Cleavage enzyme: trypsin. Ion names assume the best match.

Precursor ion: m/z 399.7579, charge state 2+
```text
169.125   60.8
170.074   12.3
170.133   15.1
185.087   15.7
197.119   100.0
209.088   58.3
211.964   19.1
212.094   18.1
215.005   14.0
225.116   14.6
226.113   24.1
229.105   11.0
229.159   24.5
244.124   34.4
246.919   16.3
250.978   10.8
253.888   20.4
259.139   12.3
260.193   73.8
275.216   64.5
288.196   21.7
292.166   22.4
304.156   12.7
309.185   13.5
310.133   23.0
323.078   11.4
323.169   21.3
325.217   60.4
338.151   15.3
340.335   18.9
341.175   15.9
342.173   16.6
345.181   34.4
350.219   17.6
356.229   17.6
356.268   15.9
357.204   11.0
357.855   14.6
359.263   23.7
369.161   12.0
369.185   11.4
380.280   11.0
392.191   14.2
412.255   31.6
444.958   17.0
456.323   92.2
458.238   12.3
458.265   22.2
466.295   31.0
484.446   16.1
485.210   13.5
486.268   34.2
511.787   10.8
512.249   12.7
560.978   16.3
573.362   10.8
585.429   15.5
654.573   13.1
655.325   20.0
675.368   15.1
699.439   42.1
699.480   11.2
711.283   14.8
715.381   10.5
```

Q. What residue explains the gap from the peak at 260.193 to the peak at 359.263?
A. Gap of 99.070 observed, consistent with residue mass 99.068 for valine (V).

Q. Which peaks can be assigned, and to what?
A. y2 +LK at 260.193, y3 +V at 359.263, y4 +P at 456.323, y6 +DK at 699.439, y6^2 at 350.219

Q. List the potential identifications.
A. VDKPVLK
ID confidence: 90%

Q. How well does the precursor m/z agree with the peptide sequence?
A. The expected m/z is 399.7578, making the error +0.2 ppm.

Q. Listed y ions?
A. y2, y3, y4 and y6.

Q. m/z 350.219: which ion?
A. Peak m/z 350.219 -> y6^2: the last 6 residues (DKPVLK), charge 2+.